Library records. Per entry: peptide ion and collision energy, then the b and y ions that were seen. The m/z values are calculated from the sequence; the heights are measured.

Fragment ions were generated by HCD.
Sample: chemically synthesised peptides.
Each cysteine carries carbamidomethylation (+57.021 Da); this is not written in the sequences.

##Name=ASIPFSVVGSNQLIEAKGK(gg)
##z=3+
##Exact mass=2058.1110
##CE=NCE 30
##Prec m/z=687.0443
peak_mz,Abund,annotation
1543.844,0.04,y14
1357.743,0.10,y12
1258.675,0.27,y11
1201.654,0.06,y10
1187.605,0.04,b12
1114.621,0.06,y9
1000.579,0.05,y8
945.504,0.10,b10
894.486,1.00,y16 2+
872.520,0.30,y7
845.960,0.04,y15 2+
772.426,0.08,y14 2+
759.436,0.93,y6
728.910,0.05,y13 2+
679.375,0.12,y12 2+
646.352,0.98,y5
629.841,0.04,y11 2+
517.309,0.45,y4
516.282,0.03,b5
446.272,0.25,y3
380.222,0.09,y6 2+
318.177,0.27,y2
261.156,0.07,y1
159.076,0.06,b2
131.081,0.02,y1 2+
$$$$

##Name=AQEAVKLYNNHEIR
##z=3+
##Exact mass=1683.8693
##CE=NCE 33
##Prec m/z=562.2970
peak_mz,Abund,annotation
1285.701,0.01,y10
1186.633,0.19,y9
1058.538,0.58,y8
945.454,0.73,y7
903.493,0.01,b8
807.423,0.03,y13 2+
782.390,0.39,y6
743.394,0.82,y12 2+
740.430,0.04,b7
699.344,0.03,b12 2+
678.873,0.42,y11 2+
668.347,0.20,y5
643.354,0.35,y10 2+
627.346,0.02,b6
593.820,0.78,y9 2+
554.305,0.28,y4
529.773,0.28,y8 2+
499.251,0.03,b5
473.230,0.18,y7 2+
417.246,0.29,y3
400.183,0.09,b4
391.699,0.07,y6 2+
334.677,0.06,y5 2+
329.146,0.27,b3
288.203,0.52,y2
277.656,0.15,y4 2+
200.103,1.00,b2
175.119,0.29,y1
$$$$

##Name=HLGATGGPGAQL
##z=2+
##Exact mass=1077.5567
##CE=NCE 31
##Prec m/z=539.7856
peak_mz,Abund,annotation
947.469,0.17,b11
819.411,0.75,b10
748.374,1.00,b9
594.299,0.83,b7
537.278,0.06,b6
485.272,0.12,y5
480.257,0.07,b5
410.209,0.16,b10 2+
379.209,0.11,b4
374.690,0.64,b9 2+
346.180,0.25,b8 2+
297.653,0.05,b7 2+
260.160,0.18,y2
251.150,0.12,b2
132.102,0.09,y1
$$$$

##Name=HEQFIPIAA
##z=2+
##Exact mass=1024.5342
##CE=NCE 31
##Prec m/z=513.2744
peak_mz,Abund,annotation
865.457,0.17,b7
752.373,0.08,b6
655.320,1.00,b5
542.236,0.55,b4
395.167,0.14,b3
376.690,0.06,b6 2+
371.229,0.12,y4
328.164,0.14,b5 2+
267.109,0.10,b2
161.092,0.26,y2
$$$$

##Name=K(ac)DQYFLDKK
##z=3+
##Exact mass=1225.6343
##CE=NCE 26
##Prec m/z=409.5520
peak_mz,Abund,annotation
952.441,0.02,b7
813.451,0.13,y6
724.330,0.12,b5
650.387,0.39,y5
577.262,0.78,b4
528.772,0.27,y8 2+
503.319,1.00,y4
471.258,0.04,y7 2+
414.198,0.84,b3
407.229,0.05,y6 2+
390.235,0.52,y3
325.697,0.11,y5 2+
286.140,0.33,b2
275.208,0.60,y2
252.163,0.13,y4 2+
195.621,0.02,y3 2+
147.113,0.15,y1
138.108,0.18,y2 2+
$$$$

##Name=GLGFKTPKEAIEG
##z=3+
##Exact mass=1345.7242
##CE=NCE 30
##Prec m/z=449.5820
peak_mz,Abund,annotation
1029.573,0.07,b10
972.536,0.70,y9
958.536,0.05,b9
844.441,0.11,y8
829.493,0.07,b8
743.393,0.16,y7
636.353,0.05,b12 2+
604.345,0.39,b6
588.817,0.16,y11 2+
571.832,0.20,b11 2+
515.290,0.77,b10 2+
503.298,0.11,b5
486.772,0.30,y9 2+
479.771,0.23,b9 2+
375.203,0.18,b4
372.200,0.05,y7 2+
228.134,0.43,b3
205.082,0.16,y2
171.113,1.00,b2
$$$$

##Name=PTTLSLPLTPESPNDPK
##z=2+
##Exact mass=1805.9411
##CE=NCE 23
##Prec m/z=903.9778
peak_mz,Abund,annotation
1563.790,0.10,b15
1507.800,0.02,y14
1394.716,0.10,y13
1307.684,0.09,y12
1237.667,0.01,b12
1194.600,1.00,y11
1150.635,0.01,b11
1097.547,0.02,y10
984.463,0.08,y9
924.540,0.09,b9
883.416,0.22,y8
823.492,0.03,b8
804.928,0.02,y15 2+
710.408,0.02,b7
657.320,0.03,y6
654.346,0.01,y12 2+
613.356,0.31,b6
597.804,0.02,y11 2+
570.288,0.03,y5
500.271,0.11,b5
413.239,0.09,b4
300.155,0.04,b3
244.166,0.19,y2
199.108,0.02,b2
$$$$

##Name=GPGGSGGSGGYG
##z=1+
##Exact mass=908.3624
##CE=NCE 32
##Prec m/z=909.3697
peak_mz,Abund,annotation
852.348,1.00,y11
834.338,0.77,b11
755.295,0.30,y10
698.274,0.55,y9
671.274,0.47,b10
641.253,0.38,y8
614.253,0.38,b9
557.231,0.64,b8
554.221,0.53,y7
497.199,0.23,y6
470.199,0.64,b7
440.178,0.18,y5
413.178,0.73,b6
356.156,0.71,b5
353.146,0.27,y4
296.124,0.15,y3
269.124,0.33,b4
239.103,0.42,y2
212.103,0.42,b3
155.081,0.41,b2
$$$$

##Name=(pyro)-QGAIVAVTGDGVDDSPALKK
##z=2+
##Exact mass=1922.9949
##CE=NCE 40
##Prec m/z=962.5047
peak_mz,Abund,annotation
1472.759,0.02,y15
1401.722,0.02,y14
1302.654,0.05,y13
1201.606,0.04,y12
1144.584,0.01,y11
1029.557,0.05,y10
873.468,0.04,y8
758.441,0.05,y7
643.414,0.13,y6
556.382,0.21,y5
523.287,0.12,b6
459.329,0.02,y4
452.250,0.52,b5
388.292,0.08,y3
353.182,1.00,b4
275.208,0.15,y2
240.098,0.03,b3
147.113,0.04,y1
$$$$

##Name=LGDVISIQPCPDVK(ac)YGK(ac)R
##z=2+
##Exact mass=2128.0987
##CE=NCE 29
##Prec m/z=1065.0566
peak_mz,Abund,annotation
1631.821,0.14,y13
1544.789,0.09,y12
1431.705,0.19,y11
1303.646,1.00,y10
1046.563,0.17,y8
834.483,0.14,y6
735.415,0.04,y5
652.327,0.05,y10 2+
585.324,0.08,b6
565.309,0.08,y4
498.292,0.09,b5
402.246,0.03,y3
385.208,0.25,b4
286.140,0.19,b3
175.119,0.04,y1
$$$$

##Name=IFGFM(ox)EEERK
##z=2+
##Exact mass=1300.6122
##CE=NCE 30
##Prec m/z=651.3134
peak_mz,Abund,annotation
1188.535,0.14,y9
1155.514,0.08,b9
1041.467,0.86,y8
984.445,0.11,y7
837.377,0.27,y6
690.342,0.16,y5
594.771,1.00,y9 2+
561.299,0.11,y4
521.237,0.68,y8 2+
492.726,0.16,y7 2+
432.257,0.08,y3
419.192,0.11,y6 2+
318.181,0.19,b3
303.214,0.14,y2
261.160,0.30,b2
147.113,0.16,y1
$$$$

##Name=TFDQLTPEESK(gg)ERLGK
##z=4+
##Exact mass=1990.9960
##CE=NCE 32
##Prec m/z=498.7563
peak_mz,Abund,annotation
1189.617,0.06,y9
1060.575,0.15,y8
931.532,0.10,y7
844.500,0.03,y6
694.362,0.05,y11 2+
643.839,1.00,y10 2+
605.293,0.15,b5
602.362,0.05,y5
595.312,0.14,y9 2+
530.791,0.08,y8 2+
492.209,0.15,b4
473.319,0.04,y4
466.270,0.03,y7 2+
429.561,0.23,y10 3+
364.150,0.07,b3
317.218,0.02,y3
249.123,0.12,b2
204.134,0.05,y2
147.113,0.08,y1
$$$$